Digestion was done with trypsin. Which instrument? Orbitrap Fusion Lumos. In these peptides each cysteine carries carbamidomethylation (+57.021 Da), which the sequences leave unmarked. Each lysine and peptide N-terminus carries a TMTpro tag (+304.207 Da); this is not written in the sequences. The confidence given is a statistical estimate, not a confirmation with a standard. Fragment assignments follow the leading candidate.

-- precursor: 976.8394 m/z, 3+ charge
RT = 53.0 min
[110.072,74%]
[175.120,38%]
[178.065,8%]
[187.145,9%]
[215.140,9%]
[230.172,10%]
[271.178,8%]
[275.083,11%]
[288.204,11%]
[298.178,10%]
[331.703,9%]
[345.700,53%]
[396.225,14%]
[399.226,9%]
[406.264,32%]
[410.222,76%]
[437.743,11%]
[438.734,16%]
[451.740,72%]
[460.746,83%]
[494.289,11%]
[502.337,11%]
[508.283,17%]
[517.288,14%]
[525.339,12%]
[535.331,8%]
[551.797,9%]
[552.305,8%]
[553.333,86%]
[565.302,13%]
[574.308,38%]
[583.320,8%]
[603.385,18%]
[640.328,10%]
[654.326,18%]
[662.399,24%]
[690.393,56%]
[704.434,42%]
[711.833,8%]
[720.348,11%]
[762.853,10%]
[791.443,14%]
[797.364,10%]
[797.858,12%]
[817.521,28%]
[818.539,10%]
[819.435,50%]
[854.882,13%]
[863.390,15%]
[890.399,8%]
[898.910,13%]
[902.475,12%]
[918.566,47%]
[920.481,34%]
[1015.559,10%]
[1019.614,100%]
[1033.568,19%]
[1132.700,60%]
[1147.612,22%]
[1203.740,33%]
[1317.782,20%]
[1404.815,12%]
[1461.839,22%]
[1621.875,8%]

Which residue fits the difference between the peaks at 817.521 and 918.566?
The spacing comes out at 101.045. That corresponds to threonine (T), residue mass 101.048.

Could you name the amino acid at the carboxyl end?
Arginine, written R.

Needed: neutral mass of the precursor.
Taking the proton mass 1.00728 off the m/z and then multiplying by 3 gives 2927.496 Da.

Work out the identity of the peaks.
110.072 (imm. H), 175.120 (y1), 187.145 (internal TL-CO), 215.140 (internal TL), 271.178 (y2-NH3), 275.083 (internal NC), 288.204 (y2), 345.700 (b3^2), 406.264 (b1), 410.222 (b4^2), 451.740 (b5-H2O^2), 460.746 (b5^2), 502.337 (y4), 508.283 (b6-H2O^2), 517.288 (b6^2), 525.339 (a2), 553.333 (b2), 565.302 (b7-H2O^2), 574.308 (b7^2), 603.385 (y5), 654.326 (b8^2), 662.399 (a3), 690.393 (b3), 704.434 (y6), 762.853 (b10^2), 791.443 (a4), 797.364 (b11-H2O^2), 797.858 (b11-NH3^2), 817.521 (y7), 819.435 (b4), 854.882 (b12-NH3^2), 863.390 (b12^2), 890.399 (b13-NH3^2), 898.910 (b13^2), 902.475 (b5-H2O), 918.566 (y8), 920.481 (b5), 1015.559 (b6-H2O), 1019.614 (y9), 1033.568 (b6), 1132.700 (y10), 1147.612 (b7), 1203.740 (y11), 1317.782 (y12), 1404.815 (y13), 1461.839 (y14), 1621.875 (y15)

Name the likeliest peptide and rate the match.
TFHETLNCCGSNALTTLTTTILR
Probability correct: 0.99
Alternative assignments: n/a

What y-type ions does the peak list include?
y1, y2, y4, y5, y6, y7, y8, y9, y10, y11, y12, y13, y14 and y15.